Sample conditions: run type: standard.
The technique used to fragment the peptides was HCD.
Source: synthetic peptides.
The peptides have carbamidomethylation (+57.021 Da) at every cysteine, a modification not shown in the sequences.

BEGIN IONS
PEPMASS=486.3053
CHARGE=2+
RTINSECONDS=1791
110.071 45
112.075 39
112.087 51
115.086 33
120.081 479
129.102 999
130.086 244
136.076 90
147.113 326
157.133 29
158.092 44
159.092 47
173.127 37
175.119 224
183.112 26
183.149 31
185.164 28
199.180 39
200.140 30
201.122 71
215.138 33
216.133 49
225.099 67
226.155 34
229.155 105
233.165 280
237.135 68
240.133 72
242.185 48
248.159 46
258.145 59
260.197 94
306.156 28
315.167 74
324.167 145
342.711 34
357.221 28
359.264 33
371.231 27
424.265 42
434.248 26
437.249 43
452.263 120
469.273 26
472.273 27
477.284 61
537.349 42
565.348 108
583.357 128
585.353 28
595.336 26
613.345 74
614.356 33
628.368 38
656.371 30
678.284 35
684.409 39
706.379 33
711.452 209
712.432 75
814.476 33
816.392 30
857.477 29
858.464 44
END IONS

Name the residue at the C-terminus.
That is lysine (K).

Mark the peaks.
110.071: imm. H
120.081: imm. F
129.102: y1-H2O
130.086: y1-NH3
147.113: y1
233.165: a2
242.185: y2-H2O
260.197: y2
306.156: internal SHV-H2O
324.167: internal SHV
359.264: y3
437.249: internal SHVI
452.263: internal KSHV
565.348: y5-H2O
583.357: y5
585.353: a5
595.336: b5-H2O
613.345: b5
711.452: y6

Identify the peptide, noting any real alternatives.
FIKSHVIK, 99%

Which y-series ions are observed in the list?
y1, y2, y3, y5 and y6.